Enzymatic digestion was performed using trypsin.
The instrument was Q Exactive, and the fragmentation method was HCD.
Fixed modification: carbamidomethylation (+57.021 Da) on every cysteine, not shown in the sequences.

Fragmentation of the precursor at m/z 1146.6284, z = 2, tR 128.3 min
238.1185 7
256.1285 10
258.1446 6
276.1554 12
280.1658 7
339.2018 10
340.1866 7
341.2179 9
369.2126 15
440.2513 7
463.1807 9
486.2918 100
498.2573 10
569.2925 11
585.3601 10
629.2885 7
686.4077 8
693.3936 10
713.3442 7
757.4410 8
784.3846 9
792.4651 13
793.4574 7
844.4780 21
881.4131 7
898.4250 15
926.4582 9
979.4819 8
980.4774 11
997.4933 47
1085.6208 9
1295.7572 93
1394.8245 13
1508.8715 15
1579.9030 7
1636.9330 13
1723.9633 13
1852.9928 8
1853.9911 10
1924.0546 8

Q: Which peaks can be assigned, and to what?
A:
* 276.1554 = y2
* 486.2918 = y4
* 585.3601 = y5
* 686.4077 = y6
* 757.4410 = y7
* 844.4780 = y8
* 1085.6208 = y10
* 1295.7572 = y12
* 1394.8245 = y13
* 1508.8715 = y14
* 1579.9030 = y15
* 1636.9330 = y16
* 1723.9633 = y17
* 1852.9928 = y18
* 1924.0546 = y19
* 256.1285 = b3
* 369.2126 = b4
* 440.2513 = b5
* 569.2925 = b6
* 713.3442 = b8
* 784.3846 = b9
* 898.4250 = b10
* 997.4933 = b11
* 258.1446 = y2-H2O
* 238.1185 = b3-H2O
* 979.4819 = b11-H2O
* 980.4774 = b11-NH3
* 341.2179 = a4
* 339.2018 = internal PIQ
* 340.1866 = internal PIE
* 498.2573 = internal PSIAE
* 1853.9911 = y18 isotope

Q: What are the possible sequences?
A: APSIAESGANVPIQISATVPIEK
Estimated confidence: high
Runners-up: none in contention